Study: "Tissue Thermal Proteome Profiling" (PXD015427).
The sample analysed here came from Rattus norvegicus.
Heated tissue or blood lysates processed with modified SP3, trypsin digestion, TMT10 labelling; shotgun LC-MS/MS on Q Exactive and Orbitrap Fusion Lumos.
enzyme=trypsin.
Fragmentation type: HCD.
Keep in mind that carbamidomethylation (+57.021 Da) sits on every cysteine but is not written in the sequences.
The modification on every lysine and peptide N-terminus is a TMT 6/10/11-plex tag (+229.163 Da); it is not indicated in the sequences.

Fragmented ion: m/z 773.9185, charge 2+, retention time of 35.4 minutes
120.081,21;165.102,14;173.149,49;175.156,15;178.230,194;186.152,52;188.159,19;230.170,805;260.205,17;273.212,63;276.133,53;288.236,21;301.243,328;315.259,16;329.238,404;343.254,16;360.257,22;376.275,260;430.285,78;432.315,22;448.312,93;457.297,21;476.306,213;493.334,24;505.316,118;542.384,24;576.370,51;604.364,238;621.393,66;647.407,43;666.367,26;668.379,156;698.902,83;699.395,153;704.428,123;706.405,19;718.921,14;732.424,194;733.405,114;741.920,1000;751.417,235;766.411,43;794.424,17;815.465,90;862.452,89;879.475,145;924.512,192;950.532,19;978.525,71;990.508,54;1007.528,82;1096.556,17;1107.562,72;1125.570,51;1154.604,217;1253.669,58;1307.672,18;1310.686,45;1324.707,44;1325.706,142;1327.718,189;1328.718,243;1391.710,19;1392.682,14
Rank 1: VFQQM[Oxidation]YEK
Posterior probability: 99%
Other candidates: n/a
Modifications: oxidation on M5
Molecular formula: C65[13C]8H113N13[15N]2O19S
Precursor error: -2.7 ppm
Intensity explained: 66%
Bonds covered: 7 of 7
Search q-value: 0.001
Neutral mass: 1545.822 Da
Residues the ladder does not order: none
Peak labels:
376.28	y1
505.32	y2
668.38	y3
329.24	b1
476.31	b2
604.36	b3
732.42	b4
751.42	y4-CH4SO
879.48	y5-CH4SO
1007.53	y6-CH4SO
1154.60	y7-CH4SO
815.47	b5-CH4SO
978.53	b6-CH4SO
1107.56	b7-CH4SO
301.24	a1
448.31	a2
576.37	a3
704.43	a4
741.92	precursor-CH4SO++
120.08	F immonium
230.17	tag ion